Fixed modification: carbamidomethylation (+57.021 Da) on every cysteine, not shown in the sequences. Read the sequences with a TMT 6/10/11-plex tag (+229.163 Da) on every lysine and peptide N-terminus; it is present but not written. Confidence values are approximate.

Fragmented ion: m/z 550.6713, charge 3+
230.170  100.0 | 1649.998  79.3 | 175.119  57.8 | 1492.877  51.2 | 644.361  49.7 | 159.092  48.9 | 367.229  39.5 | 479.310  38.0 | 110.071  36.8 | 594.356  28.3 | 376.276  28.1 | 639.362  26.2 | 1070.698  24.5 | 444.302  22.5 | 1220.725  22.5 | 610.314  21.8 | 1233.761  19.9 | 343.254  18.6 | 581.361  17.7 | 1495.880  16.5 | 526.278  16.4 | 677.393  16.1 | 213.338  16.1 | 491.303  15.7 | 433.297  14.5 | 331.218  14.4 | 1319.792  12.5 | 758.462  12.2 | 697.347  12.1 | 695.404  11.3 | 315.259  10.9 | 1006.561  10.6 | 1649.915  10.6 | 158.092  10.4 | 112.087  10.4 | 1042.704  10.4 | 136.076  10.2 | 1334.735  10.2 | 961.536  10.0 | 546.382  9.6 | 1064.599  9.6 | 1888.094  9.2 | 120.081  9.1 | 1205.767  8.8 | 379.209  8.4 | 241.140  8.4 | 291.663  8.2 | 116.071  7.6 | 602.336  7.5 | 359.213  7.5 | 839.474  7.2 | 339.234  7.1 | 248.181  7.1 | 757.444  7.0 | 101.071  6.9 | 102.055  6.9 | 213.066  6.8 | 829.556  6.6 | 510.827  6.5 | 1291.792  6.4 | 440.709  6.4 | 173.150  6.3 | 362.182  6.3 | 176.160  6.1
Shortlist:
1. ELKQLYLER, 98%
Explained intensity: 38%
Protein match: Actin-related protein 2 (ACTR2, P61160)
Location: 320-328
Neutral mass: 1648.992 Da
Residues the ladder does not order: L2-K3, L7-E8
Annotation: 175.119 = y1; 1291.792 = y8; 359.213 = b1; 829.556 = b3; 479.310 = b4++; 1070.698 = b5; 1233.761 = b6; 158.092 = y1-NH3; 331.218 = a1; 444.302 = a2; 1042.704 = a5; 1205.767 = a6; 1649.998 = precursor; 101.071 = immonium Q; 102.055 = immonium E; 112.087 = immonium R-NH3; 136.076 = immonium Y; 230.170 = tag ion

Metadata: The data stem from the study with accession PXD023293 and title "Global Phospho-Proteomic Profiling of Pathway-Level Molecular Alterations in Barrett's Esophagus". Species of origin: Homo sapiens. Experimental condition: material: esophageal biopsy; multiplexed: Barrett's esophagus, paired adjacent normal and non-Barrett's control biopsies. Protease: trypsin. The data come from Q Exactive HF-X. The peak lists were processed by MaxQuant, which moves fragments of known charge to their 1+ m/z.